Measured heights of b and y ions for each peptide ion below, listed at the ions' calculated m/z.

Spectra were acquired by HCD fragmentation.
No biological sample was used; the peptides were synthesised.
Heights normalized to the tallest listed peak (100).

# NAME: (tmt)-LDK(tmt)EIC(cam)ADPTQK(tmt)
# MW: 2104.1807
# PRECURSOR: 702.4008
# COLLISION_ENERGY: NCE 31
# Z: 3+
Ion m/z	intensity (%)	Ion
1403.760	58	b8
1290.656	5	y9
1288.734	11	b7
1217.696	4	b6
1161.614	18	y8
1057.666	11	b5
1048.529	39	y7
944.582	15	b4
888.499	29	y6
881.974	23	y11++
865.463	14	b11++
824.461	49	y10++
817.462	42	y5
801.434	15	b10++
750.910	5	b9++
644.870	54	b7++
609.352	77	b6++
605.382	32	y3
529.337	74	b5++
524.768	4	y7++
504.334	50	y2
472.794	100	b4++
458.281	76	b2
409.234	5	y5++
408.273	11	b3++
376.276	67	y1
351.721	40	y4++
343.254	23	b1

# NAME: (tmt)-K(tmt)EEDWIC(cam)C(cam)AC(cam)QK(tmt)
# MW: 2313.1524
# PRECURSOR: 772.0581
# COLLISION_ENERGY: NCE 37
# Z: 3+
Ion m/z	intensity (%)	Ion
1354.627	3	y8
1259.704	4	b6
1168.547	3	y7
1146.620	7	b5
1055.463	17	y6
960.540	18	b4
895.433	11	y5
845.513	2	b3
825.905	2	b9++
790.386	3	b8++
735.402	14	y4
716.471	2	b2
710.371	6	b7++
664.365	17	y3
630.355	11	b6++
587.428	2	b1
573.813	26	b5++
504.334	11	y2
480.774	100	b4++
423.260	5	b3++
376.276	16	y1
358.739	4	b2++
332.686	1	y3++

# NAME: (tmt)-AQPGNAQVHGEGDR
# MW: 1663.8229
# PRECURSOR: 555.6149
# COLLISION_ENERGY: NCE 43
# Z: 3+
Ion m/z	intensity (%)	Ion
896.479	6	b7
768.420	10	b6
697.383	23	b5
670.290	24	y6
583.340	17	b4
533.231	41	y5
526.319	1	b3
476.210	5	y4
429.266	100	b2
347.167	17	y3
335.649	19	y6++
301.207	27	b1
290.146	1	y2
175.119	41	y1

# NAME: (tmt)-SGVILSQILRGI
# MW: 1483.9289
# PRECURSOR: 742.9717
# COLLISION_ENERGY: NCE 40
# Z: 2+
Ion m/z	intensity (%)	Ion
1168.741	16	y11
1140.719	5	b9
1111.720	7	y10
1027.635	16	b8
1012.651	21	y9
914.551	43	b7
899.567	27	y8
786.483	51	y7
699.451	58	y6
677.424	6	b11++
648.914	29	b10++
586.376	100	b4
571.393	9	y5
473.292	78	b3
458.309	10	y4
393.745	12	y7++
374.224	36	b2
350.229	16	y6++
345.224	15	y3
317.202	25	b1
189.123	3	y2
132.102	1	y1

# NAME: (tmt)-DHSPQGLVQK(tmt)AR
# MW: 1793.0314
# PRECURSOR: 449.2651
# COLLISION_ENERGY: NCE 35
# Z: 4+
Ion m/z	intensity (%)	Ion
1000.646	2	y7
830.541	1	y5
731.473	2	y4
656.899	4	y10++
613.383	57	y9++
569.288	28	b3
564.856	63	y8++
540.647	2	b11+++
500.827	100	y7++
482.256	44	b2
472.316	10	y6++
438.268	3	y10+++
426.214	8	b6++
415.774	12	y5++
409.257	29	y9+++
397.703	3	b5++
366.240	6	y4++
345.197	36	b1
333.674	4	b4++
302.211	2	y3++
285.148	18	b3++
246.156	1	y2
241.632	33	b2++
175.119	14	y1

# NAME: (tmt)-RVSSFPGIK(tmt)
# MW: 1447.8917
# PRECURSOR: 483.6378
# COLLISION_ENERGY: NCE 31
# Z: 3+
Ion m/z	intensity (%)	Ion
1073.630	3	b8
1063.635	2	y8
964.567	2	y7
960.546	11	b7
877.534	2	y6
806.472	40	b5
659.404	10	b4
643.434	96	y4
572.372	1	b3
546.381	76	y3
537.319	13	b8++
489.360	23	y2
480.777	24	b7++
452.266	22	b6++
439.271	1	y6++
403.740	46	b5++
395.755	4	y5++
386.271	2	b1
376.276	57	y1
330.206	22	b4++
322.221	100	y4++
286.690	4	b3++
245.184	1	y2++
243.174	1	b2++
193.639	4	b1++

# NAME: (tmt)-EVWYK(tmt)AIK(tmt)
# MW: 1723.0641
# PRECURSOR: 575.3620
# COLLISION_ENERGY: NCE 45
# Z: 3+
Ion m/z	intensity (%)	Ion
1164.682	6	b5
917.655	4	y4
807.424	17	b4
683.437	7	y7++
644.361	36	b3
633.902	7	y6++
618.363	8	b6++
582.845	12	b5++
560.397	41	y3
540.863	11	y5++
489.360	32	y2
458.281	59	b2
376.276	100	y1
359.213	83	b1

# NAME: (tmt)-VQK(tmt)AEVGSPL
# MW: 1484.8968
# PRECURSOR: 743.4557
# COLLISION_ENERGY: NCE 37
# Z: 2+
Ion m/z	intensity (%)	Ion
1257.757	12	b8
1170.725	12	b7
1157.673	5	y9
1113.703	7	b6
1029.614	4	y8
1014.635	20	b5
885.592	6	b4
814.555	7	b3
677.908	5	b9++
629.382	63	b8++
585.866	64	b7++
557.355	33	b6++
507.821	100	b5++
457.297	12	b2
329.239	18	b1
316.187	5	y3
229.155	79	y2

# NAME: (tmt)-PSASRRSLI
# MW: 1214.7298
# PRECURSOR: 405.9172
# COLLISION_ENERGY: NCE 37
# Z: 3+
Ion m/z	intensity (%)	Ion
572.324	7	b4
542.825	7	b8++
488.319	15	y4
486.283	10	b7++
485.292	34	b3
445.264	10	y8++
442.767	13	b6++
414.255	100	b2
364.716	9	b5++
245.186	7	y2
132.102	49	y1

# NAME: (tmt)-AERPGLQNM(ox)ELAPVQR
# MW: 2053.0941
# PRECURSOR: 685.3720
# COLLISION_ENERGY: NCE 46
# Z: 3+
Ion m/z	intensity (%)	Ion
1095.611	3	b8
981.568	3	b7
940.499	2	b15++
876.469	1	b14++
853.509	4	b6
812.462	20	y7
778.409	2	b12++
742.890	2	b11++
740.425	4	b5
686.348	10	b10++
683.420	34	y6
621.827	3	b9++
586.351	7	b3
570.336	50	y5
548.309	42	b8++
499.299	52	y4
491.288	23	b7++
480.253	1	y8++
430.250	27	b2
427.258	7	b6++
402.246	16	y3
370.716	6	b5++
342.214	5	y6++
303.178	14	y2
301.207	22	b1
293.679	7	b3++
250.153	6	y4++
175.119	100	y1

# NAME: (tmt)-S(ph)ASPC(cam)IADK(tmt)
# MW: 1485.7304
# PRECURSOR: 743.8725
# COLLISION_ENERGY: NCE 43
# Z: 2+
Ion m/z	intensity (%)	Ion
1090.576	2	y8
1019.539	3	y7
932.507	17	y6
835.455	5	y5
675.424	10	y4
562.340	31	y3
555.238	1	b3
491.303	21	y2
397.169	14	b1
376.276	100	y1

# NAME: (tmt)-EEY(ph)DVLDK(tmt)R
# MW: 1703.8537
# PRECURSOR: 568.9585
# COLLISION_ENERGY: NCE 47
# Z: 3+
Ion m/z	intensity (%)	Ion
1173.491	3	b7
974.583	1	y6
945.380	5	b5
859.556	1	y5
846.312	40	b4
731.285	8	b3
647.404	1	y3
532.377	11	y2
488.255	27	b2
430.282	18	y5++
380.748	2	y4++
359.213	23	b1
324.206	6	y3++
266.692	100	y2++
175.119	34	y1